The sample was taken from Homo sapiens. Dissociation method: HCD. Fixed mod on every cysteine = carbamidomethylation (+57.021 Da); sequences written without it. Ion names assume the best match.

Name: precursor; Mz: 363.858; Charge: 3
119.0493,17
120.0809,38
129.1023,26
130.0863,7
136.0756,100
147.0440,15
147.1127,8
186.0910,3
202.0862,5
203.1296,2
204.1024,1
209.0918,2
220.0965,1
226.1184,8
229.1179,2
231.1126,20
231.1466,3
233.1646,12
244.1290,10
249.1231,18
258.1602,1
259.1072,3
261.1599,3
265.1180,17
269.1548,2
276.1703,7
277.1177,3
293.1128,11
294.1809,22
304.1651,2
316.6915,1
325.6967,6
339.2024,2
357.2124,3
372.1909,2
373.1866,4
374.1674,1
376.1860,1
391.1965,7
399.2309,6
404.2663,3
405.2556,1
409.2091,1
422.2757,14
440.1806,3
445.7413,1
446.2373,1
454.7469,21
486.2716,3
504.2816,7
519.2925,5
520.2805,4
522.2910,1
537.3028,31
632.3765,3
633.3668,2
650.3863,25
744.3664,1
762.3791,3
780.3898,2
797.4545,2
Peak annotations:
  120.0809 Imm-F
  129.1023 y1-H2O
  130.0863 y1-NH3
  136.0756 Imm-Y
  147.1127 y1
  203.1296 y3-NH3²⁺
  229.1179 int. LD
  233.1646 int. FL-CO
  244.1290 int. DK
  249.1231 int. EF-CO
  259.1072 int. EF-H2O
  261.1599 int. FL
  265.1180 a2
  269.1548 y4²⁺
  276.1703 y2-H2O
  277.1177 int. EF
  293.1128 b2
  294.1809 y2
  316.6915 y5-H2O²⁺
  325.6967 y5²⁺
  357.2124 int. LDK
  376.1860 int. FLD
  391.1965 int. DKF
  399.2309 y6²⁺
  404.2663 y3-H2O
  422.2757 y3
  440.1806 b3
  454.7469 y7-H2O²⁺
  504.2816 int. FLDK
  519.2925 y4-H2O
  520.2805 y4-NH3
  537.3028 y4
  632.3765 y5-H2O
  650.3863 y5
  797.4545 y6
Leading candidate: YEFLDKFK - 99%
Mods: none
Elemental formula: C54H76N10O14
Share of listed intensity explained: 81%
Cleavages seen: 6 of 7
From protein: Protein-lysine methyltransferase METTL21C (METTL21C, Q5VZV1)
Position in protein: 231-238
Precursor neutral mass: 1088.552 Da